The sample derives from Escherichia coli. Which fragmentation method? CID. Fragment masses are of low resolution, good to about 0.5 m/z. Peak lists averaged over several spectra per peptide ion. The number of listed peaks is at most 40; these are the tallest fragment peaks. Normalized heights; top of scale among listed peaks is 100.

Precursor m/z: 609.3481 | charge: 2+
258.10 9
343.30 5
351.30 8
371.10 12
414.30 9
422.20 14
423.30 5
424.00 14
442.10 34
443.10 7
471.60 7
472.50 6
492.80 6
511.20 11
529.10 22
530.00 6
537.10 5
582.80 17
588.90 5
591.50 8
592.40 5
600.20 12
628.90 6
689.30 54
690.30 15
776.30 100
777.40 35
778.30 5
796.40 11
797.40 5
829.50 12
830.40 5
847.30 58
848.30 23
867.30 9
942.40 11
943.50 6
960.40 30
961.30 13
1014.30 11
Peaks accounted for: 258.10 is b3, 343.30 is a4, 351.30 is y3, 371.10 is b4, 414.30 is a5, 422.20 is y4, 423.30 is y4+i, 424.00 is b5-H2O or y9(2+), 442.10 is b5, 443.10 is b5+i, 511.20 is b6-H2O, 529.10 is b6, 530.00 is b6+i, 600.20 is precursor-H2O(2+), 689.30 is y7, 690.30 is y7+i, 776.30 is y8, 777.40 is y8+i, 796.40 is b9, 797.40 is b9+i, 847.30 is y9, 848.30 is y9+i, 867.30 is b10, 942.40 is y10-H2O, 960.40 is y10, 961.30 is y10+i, 1014.30 is b11
Proposed peptide: SGILASPGIAFGK
Match confidence: secure
Theoretical neutral mass: 1216.6816 Da
Intensity explained: 85%
Bond coverage: 7 of 12
Protein: Phosphoenolpyruvate-protein phosphotransferase (ptsI, P08839)
Taxon: Escherichia coli